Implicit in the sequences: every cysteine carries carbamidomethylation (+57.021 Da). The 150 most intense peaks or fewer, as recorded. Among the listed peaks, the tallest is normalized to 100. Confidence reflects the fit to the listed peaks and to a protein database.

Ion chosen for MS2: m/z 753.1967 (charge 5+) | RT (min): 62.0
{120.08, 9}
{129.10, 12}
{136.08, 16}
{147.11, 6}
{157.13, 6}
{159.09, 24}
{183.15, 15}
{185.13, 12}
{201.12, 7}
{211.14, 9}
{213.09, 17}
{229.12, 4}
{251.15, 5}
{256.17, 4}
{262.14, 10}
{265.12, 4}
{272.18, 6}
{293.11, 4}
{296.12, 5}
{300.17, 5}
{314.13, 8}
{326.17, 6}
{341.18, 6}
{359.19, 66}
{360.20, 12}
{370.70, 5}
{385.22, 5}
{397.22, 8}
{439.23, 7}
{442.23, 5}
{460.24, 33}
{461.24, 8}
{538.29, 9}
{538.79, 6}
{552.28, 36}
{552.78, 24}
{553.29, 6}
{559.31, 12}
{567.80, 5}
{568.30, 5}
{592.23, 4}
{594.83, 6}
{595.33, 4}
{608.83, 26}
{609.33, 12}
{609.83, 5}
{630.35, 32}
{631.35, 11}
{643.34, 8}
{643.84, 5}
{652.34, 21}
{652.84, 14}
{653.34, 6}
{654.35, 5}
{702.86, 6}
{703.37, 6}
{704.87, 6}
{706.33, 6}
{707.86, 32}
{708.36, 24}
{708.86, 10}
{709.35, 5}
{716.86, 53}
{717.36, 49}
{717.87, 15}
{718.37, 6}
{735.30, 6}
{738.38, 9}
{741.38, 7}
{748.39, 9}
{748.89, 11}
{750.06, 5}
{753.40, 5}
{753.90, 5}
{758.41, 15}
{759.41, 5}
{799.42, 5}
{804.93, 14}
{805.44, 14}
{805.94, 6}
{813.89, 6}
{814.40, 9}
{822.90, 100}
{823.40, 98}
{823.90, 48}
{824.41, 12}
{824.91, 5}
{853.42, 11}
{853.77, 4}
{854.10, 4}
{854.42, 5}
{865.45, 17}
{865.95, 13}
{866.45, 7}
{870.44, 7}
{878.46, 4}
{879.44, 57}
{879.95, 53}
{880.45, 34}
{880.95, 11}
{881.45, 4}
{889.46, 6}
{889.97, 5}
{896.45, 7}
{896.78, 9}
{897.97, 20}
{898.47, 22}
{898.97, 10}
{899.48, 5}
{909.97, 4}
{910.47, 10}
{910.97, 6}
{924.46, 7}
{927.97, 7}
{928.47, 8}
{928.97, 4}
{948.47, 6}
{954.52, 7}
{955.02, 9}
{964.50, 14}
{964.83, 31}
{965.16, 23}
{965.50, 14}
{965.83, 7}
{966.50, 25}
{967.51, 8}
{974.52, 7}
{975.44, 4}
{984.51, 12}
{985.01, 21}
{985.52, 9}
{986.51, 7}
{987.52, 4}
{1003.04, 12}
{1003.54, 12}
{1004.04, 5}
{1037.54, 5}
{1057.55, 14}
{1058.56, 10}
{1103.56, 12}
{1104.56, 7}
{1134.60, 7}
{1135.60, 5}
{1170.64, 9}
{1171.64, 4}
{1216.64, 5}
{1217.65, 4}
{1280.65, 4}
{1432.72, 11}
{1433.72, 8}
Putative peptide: LDRPQNELHLSEPDLPLWLSTHLADIQAVTPDK (near certain)
Mods: none | Elemental formula: C168H265N45O53 | Calculated mass: 3760.9424 Da | Intensity explained: 85% | Backbone bonds with an ion: 25 of 32 | Source protein: Sensor protein RstB (rstB, P18392) | Organism: Escherichia coli | Measured neutral mass: 3760.947 Da | Residues the ladder does not order: L1-D2, P4-E7, P13-D14, T21-H22, A24-D25
Fragment assignments:
129.10 y(1)-H2O+
147.11 y(1)+
157.13 internal LA-CO
159.09 imm(W)
183.15 internal LP-CO
185.13 internal LA
201.12 a(2)+
211.14 internal LP
213.09 internal PD
229.12 b(2)+
251.15 internal LH
262.14 y(2)+
272.18 internal LW-CO
296.12 internal SEP-H2O
300.17 internal LW
314.13 internal SEP
326.17 internal PDL
341.18 y(3)-H2O+
359.19 y(3)+
360.20 y(3)+ isotope
370.70 y(7)-H2O++
385.22 b(3)+
397.22 internal PLW
439.23 internal LSTH
442.23 y(4)-H2O+
460.24 y(4)+
461.24 y(4)+ isotope
552.28 b(9)++
552.78 b(9)++ isotope
553.29 b(9)++ 2nd isotope
559.31 y(5)+
608.83 b(10)++
609.33 b(10)++ isotope
609.83 b(10)++ 2nd isotope
630.35 y(6)+
631.35 y(6)+ isotope
643.34 b(11)-H2O++
643.84 b(11)-H2O++ isotope
652.34 b(11)++
652.84 b(11)++ isotope
653.34 b(11)++ 2nd isotope
704.87 y(13)++
707.86 b(12)-H2O++
708.36 b(12)-H2O++ isotope
708.86 b(12)-H2O++ 2nd isotope
716.86 b(12)++
717.36 b(12)++ isotope
717.87 b(12)++ 2nd isotope
718.37 b(12)++ 3rd isotope
741.38 y(7)-NH3+
748.39 y(14)++
748.89 y(14)++ isotope
758.41 y(7)+
759.41 y(7)+ isotope
804.93 y(15)++
805.44 y(15)++ isotope
805.94 y(15)++ 2nd isotope
813.89 b(14)-H2O++
814.40 b(14)-H2O++ isotope
822.90 b(14)++
823.40 b(14)++ isotope
823.90 b(14)++ 2nd isotope
824.41 b(14)++ 3rd isotope
853.42 b(7)+
854.42 b(7)+ isotope
870.44 b(15)-H2O++
879.44 b(15)++
879.95 b(15)++ isotope
880.45 b(15)++ 2nd isotope
880.95 b(15)++ 3rd isotope
889.46 y(16)-NH3++
889.97 y(16)-NH3++ isotope
897.97 y(16)++
898.47 y(16)++ isotope
898.97 y(16)++ 2nd isotope
899.48 y(16)++ 3rd isotope
927.97 b(16)++
928.47 b(16)++ isotope
928.97 b(16)++ 2nd isotope
954.52 y(17)++
955.02 y(17)++ isotope
964.50 b(25)+++
964.83 b(25)+++ isotope
965.16 b(25)+++ 2nd isotope
965.50 b(25)+++ 3rd isotope
966.50 b(8)+
967.51 b(8)+ isotope
984.51 b(17)++
985.01 b(17)++ isotope
985.52 b(17)++ 2nd isotope
1003.04 y(18)++
1003.54 y(18)++ isotope
1004.04 y(18)++ 2nd isotope
1057.55 y(10)+
1058.56 y(10)+ isotope
1103.56 b(9)+
1104.56 b(9)+ isotope
1170.64 y(11)+
1171.64 y(11)+ isotope
1216.64 b(10)+
1217.65 b(10)+ isotope
1432.72 b(12)+
1433.72 b(12)+ isotope

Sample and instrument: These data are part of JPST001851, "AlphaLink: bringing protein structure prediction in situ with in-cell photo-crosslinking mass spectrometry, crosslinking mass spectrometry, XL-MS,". The biological source of the sample is Escherichia coli. Experimental condition: run type: fraction series; strain: K12; material: cells; treatment: photo-leucine labelling and in-cell UV crosslinking; dose: 0.75 mM photo-leucine; time: 22 h growth; medium: M9 minimal medium with 0.2% glucose; extract: membrane fraction, crosslinked peptides enriched by SCX and SEC; fraction: SCX20_SEC6. Protease: trypsin. Mass spectrometer used: Orbitrap Fusion Lumos.